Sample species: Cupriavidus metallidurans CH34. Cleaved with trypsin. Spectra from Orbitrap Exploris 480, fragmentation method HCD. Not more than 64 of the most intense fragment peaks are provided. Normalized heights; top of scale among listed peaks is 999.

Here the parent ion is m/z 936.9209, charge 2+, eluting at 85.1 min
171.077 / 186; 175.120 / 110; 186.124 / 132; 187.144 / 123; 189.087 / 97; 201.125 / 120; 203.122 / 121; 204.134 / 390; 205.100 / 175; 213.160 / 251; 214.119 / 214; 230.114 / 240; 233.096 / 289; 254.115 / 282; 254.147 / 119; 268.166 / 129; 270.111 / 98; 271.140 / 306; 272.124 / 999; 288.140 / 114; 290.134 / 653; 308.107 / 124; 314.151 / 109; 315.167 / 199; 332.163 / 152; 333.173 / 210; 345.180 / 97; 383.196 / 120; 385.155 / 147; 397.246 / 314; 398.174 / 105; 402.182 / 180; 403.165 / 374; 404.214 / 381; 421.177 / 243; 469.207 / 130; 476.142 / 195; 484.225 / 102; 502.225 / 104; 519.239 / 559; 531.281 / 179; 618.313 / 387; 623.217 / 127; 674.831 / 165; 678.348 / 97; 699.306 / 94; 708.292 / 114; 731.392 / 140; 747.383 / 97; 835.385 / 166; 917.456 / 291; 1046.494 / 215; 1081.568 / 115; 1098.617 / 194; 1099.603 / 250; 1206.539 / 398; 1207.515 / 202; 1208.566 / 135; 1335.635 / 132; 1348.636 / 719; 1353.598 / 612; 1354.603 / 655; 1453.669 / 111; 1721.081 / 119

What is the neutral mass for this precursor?
Take the m/z, subtract 1.00728, multiply what remains by 2, and you get 1871.827 Da.

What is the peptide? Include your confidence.
  TSTMVFC[+57.0215]EGEIVDAEGK, 99%

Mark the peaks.
204.134: y2, 333.173: y3, 404.214: y4, 519.239: y5, 618.313: y6, 731.392: y7, 917.456: y9, 1046.494: y10, 1206.539: y11, 1353.598: y12, 189.087: b2, 290.134: b3, 421.177: b4, 1354.603: b12, 186.124: y2-H2O, 315.167: y3-H2O, 171.077: b2-H2O, 272.124: b3-H2O, 403.165: b4-H2O, 502.225: b5-H2O, 205.100: int. TM-CO, 213.160: int. IV, 233.096: int. TM, 308.107: int. FC[+57.0215], 314.151: int. TMV-H2O, 332.163: int. TMV, 476.142: int. C[+57.0215]EGE

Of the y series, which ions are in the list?
y2, y3, y4, y5, y6, y7, y9, y10, y11 and y12.

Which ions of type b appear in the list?
b2, b3, b4 and b12.

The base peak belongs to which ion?
m/z 272.124 = b3-H2O; the first 3 residues (TST), charge 1+ after loss of water.